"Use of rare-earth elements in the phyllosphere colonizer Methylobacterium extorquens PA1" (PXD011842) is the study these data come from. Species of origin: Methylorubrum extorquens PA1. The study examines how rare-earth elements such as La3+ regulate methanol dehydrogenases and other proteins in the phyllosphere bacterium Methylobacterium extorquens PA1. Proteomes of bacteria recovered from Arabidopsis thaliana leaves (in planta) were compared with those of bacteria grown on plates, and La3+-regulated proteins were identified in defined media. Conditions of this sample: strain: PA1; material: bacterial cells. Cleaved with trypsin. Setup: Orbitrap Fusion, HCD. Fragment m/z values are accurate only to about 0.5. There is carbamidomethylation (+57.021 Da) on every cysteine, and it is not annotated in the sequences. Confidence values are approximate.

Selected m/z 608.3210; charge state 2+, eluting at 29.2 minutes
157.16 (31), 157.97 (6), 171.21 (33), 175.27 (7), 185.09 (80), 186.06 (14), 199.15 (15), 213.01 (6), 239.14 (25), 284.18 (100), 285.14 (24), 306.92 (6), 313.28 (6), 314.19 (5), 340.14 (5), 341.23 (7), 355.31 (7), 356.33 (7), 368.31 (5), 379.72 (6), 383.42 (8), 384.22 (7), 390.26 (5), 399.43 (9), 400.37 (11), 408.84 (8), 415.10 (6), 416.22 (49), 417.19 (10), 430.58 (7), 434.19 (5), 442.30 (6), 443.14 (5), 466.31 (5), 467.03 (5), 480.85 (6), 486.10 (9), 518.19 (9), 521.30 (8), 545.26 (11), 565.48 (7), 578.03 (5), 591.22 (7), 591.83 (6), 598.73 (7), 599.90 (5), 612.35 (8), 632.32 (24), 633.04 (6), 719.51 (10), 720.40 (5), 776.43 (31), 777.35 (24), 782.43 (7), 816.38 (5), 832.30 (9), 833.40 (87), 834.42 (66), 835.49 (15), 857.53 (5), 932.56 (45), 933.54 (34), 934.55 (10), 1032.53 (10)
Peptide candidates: {"ALVVGGSSEPSGR": "99%"}
Molecular formula: C50H86N16O19; Monoisotopic mass: 1214.6255 Da; Error: +1.6 ppm; Matched intensity: 54%; Backbone bonds with an ion: 9 of 12; Neutral mass: 1214.627 Da; Residues whose order the peaks leave open: A1-L2, P10-G12
Assignments:
a2 157.16
y1 175.27
b2 185.09
b3 284.18
a4 355.31
b4 383.42
y4 416.22
y4+i 417.19
y5 545.26
y6 632.32
y7 719.51
y7+i 720.40
y8 776.43
b9-H2O 782.43
y9-NH3 816.38
y9 833.40
y10 932.56
y10+i 933.54